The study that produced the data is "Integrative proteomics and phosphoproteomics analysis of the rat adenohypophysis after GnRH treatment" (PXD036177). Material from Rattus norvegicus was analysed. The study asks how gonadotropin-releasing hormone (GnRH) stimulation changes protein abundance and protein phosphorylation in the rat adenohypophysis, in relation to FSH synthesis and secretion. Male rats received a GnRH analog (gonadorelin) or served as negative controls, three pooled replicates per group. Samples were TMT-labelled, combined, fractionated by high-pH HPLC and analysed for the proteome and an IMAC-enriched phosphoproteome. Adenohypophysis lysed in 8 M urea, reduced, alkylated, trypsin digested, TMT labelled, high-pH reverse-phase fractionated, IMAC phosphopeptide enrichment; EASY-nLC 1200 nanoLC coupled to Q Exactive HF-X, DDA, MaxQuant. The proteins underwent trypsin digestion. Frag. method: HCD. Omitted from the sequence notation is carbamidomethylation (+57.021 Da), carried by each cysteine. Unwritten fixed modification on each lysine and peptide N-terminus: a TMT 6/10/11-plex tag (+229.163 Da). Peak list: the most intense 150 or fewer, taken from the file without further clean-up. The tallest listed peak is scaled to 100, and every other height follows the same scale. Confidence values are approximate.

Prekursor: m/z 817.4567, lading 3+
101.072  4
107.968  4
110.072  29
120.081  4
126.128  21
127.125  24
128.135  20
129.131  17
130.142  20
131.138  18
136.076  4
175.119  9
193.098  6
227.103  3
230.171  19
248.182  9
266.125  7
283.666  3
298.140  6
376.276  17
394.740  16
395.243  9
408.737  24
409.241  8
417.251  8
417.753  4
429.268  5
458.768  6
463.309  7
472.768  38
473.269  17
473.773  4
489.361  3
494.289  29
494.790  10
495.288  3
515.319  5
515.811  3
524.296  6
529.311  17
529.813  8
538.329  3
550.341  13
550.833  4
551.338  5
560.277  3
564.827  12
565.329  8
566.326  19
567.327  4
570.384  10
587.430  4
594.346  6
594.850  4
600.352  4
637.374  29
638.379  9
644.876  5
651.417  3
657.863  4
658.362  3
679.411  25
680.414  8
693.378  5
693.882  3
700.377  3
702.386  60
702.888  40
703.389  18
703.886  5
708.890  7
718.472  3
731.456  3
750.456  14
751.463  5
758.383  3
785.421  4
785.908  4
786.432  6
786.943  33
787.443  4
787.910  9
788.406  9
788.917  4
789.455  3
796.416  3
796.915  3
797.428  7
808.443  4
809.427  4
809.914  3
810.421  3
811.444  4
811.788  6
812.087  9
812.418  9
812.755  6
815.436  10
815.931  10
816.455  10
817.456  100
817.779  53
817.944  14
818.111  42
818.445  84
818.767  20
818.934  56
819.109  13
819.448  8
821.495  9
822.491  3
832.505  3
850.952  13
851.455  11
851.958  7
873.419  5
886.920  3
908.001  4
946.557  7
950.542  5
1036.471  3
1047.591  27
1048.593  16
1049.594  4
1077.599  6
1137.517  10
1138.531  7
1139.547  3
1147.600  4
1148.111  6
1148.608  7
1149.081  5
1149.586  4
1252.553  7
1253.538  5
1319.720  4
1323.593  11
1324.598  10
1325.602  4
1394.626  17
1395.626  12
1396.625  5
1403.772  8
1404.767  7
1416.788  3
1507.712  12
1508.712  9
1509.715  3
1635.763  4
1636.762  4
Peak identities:
126.128  reporter
127.125  reporter
128.135  reporter
129.131  reporter
130.142  reporter
131.138  reporter
230.171  whole tag
298.140  PEA internal
376.276  y_1
463.309  y_2
494.289  b_5++
494.790  b_5++ isotope
495.288  b_5++ 2nd isotope
524.296  y_8++
550.341  y_3
550.833  b_6++
551.338  b_6++ isotope
587.430  b_1
594.346  b_7++
594.850  b_7++ isotope
637.374  y_4
638.379  y_4 isotope
644.876  b_8++
693.378  b_9-H2O++
693.882  b_9-H2O++ isotope
702.386  b_9++
702.888  b_9++ isotope
703.389  b_9++ 2nd isotope
703.886  b_9++ 3rd isotope
718.472  b_2
750.456  y_5
751.463  y_5 isotope
809.914  y_14-NH3++
810.421  y_14-NH3++ isotope
811.444  precursor-H2O+++
815.436  b_11++
815.931  b_11++ isotope
817.456  precursor+++
821.495  y_6
822.491  y_6 isotope
850.952  b_12++
851.455  b_12++ isotope
851.958  b_12++ 2nd isotope
950.542  y_7
1047.591  y_8
1048.593  y_8 isotope
1049.594  y_8 2nd isotope
1403.772  b_9
1404.767  b_9 isotope
Peptide: KMPGDLSTDPEALSSSK [99%]
Monoisotopic mass: 2449.3343 Da
Explained intensity: 41%
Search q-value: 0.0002